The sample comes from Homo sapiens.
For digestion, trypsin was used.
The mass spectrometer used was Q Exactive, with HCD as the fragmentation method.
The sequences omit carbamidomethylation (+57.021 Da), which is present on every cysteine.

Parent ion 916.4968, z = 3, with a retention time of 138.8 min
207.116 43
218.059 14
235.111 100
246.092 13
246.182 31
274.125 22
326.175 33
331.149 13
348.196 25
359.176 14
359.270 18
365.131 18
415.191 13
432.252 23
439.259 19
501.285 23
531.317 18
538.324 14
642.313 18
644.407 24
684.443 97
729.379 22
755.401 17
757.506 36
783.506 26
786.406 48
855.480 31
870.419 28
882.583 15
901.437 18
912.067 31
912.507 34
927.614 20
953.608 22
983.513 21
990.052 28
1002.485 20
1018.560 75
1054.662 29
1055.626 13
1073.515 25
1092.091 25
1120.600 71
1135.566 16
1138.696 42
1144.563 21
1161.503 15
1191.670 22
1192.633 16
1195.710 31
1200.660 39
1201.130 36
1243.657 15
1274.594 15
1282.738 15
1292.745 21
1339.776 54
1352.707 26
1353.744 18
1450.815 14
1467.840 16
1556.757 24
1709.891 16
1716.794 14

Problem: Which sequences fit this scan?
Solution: YALCGFGGVLSCGLTHTAVVPLDLVK (prob. 0.99)

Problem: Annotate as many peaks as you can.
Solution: 207.116 (a2), 235.111 (b2), 246.182 (y2), 326.175 (PLD internal), 348.196 (b3), 359.270 (y3), 365.131 (CGF internal), 439.259 (PLDL internal), 538.324 (PLDLV internal), 684.443 (y6), 783.506 (y7), 855.480 (y16^2), 882.583 (y8), 953.608 (y9), 990.052 (y19^2), 1018.560 (y20^2), 1054.662 (y10), 1092.091 (y21^2), 1120.600 (y22^2), 1292.745 (y12), 1556.757 (b15), 1709.891 (y16)

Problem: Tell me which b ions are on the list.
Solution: b2, b3 and b15.